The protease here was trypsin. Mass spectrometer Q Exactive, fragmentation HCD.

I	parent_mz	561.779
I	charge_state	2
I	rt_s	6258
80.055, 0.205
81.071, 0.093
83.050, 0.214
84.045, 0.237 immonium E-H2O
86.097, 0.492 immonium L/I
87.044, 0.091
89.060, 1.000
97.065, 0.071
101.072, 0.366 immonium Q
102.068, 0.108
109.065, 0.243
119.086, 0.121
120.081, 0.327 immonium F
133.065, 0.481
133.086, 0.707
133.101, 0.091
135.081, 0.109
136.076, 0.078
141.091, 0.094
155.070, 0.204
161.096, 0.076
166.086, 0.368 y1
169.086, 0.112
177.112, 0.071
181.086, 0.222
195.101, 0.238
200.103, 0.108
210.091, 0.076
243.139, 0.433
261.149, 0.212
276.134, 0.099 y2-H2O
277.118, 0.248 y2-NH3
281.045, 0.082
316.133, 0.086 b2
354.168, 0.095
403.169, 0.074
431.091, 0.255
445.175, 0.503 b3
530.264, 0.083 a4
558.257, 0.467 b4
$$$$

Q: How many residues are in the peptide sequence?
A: Residue count: 9.

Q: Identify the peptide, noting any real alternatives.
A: [Acetyl]-LC[Carbamidomethyl]ELLSAQF
Confidence in the match: fairly confident

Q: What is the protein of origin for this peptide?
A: AP-2 complex subunit alpha-2 (AP2A2, O94973, Homo sapiens), residues 931 to 939.

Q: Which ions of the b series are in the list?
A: b2, b3 and b4.